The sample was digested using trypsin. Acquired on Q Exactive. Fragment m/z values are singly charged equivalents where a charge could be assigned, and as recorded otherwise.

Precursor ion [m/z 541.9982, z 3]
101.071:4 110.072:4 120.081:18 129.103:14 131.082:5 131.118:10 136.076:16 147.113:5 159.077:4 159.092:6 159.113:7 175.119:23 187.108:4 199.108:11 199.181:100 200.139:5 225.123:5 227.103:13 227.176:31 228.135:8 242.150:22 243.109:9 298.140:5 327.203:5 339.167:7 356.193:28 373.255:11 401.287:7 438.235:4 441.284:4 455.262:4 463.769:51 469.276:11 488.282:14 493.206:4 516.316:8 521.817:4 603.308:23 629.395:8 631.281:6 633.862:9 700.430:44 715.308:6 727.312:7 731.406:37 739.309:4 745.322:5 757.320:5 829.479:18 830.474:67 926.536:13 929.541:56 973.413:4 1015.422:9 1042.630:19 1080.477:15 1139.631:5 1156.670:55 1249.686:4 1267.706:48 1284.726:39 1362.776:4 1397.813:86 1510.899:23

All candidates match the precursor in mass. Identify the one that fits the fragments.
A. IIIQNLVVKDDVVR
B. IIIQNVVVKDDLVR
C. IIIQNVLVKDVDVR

(A)

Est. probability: 0.99
Annotated peaks: 101.071 is imm Q, 175.119 is y1, 199.181 is a2, 200.139 is internal-NL-CO, 227.176 is b2, 228.135 is internal-NL, 242.150 is internal-IQ, 243.109 is internal-QN, 327.203 is internal-NLV, 356.193 is internal-IQN, 373.255 is y3, 455.262 is internal-QNLV, 469.276 is internal-IIQN, 488.282 is y4, 521.817 is y9²⁺, 603.308 is y5, 633.862 is y11-H2O²⁺, 731.406 is y6, 830.474 is y7, 929.541 is y8, 1042.630 is y9, 1156.670 is y10, 1267.706 is y11-NH3, 1284.726 is y11, 1397.813 is y12, 1510.899 is y13